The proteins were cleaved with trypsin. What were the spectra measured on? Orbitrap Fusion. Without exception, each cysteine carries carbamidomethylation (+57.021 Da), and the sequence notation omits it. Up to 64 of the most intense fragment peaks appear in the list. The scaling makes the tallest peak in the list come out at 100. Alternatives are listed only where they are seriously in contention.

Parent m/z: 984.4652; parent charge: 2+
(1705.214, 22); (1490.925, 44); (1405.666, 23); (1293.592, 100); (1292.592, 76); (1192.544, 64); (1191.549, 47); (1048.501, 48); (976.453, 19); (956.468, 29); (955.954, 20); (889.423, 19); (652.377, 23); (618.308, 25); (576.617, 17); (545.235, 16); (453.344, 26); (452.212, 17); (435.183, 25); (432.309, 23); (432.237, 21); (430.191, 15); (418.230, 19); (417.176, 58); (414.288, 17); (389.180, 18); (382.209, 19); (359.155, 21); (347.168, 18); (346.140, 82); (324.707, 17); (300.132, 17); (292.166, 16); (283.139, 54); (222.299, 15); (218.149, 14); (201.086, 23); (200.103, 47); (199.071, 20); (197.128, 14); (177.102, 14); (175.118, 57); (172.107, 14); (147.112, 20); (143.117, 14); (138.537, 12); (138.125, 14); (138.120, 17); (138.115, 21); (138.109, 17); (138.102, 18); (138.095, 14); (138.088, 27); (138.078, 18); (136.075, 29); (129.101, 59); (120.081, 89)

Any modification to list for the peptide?
None to report.

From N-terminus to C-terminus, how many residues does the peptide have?
20 residues in total.

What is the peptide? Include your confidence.
ESFAQITGSASAAEAEAEAK (0.99)

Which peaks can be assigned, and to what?
147.112: y1 | 218.149: y2 | 418.230: y4 | 618.308: y6 | 889.423: y9 | 976.453: y10 | 1191.549: y13 | 1292.592: y14 | 1405.666: y15 | 435.183: b4 | 129.101: y1-H2O | 199.071: b2-H2O | 346.140: b3-H2O | 417.176: b4-H2O | 545.235: b5-H2O | 347.168: internal-FAQ | 359.155: internal-SAAE | 120.081: imm. F | 1192.544: y13 M+1 | 1293.592: y14 M+1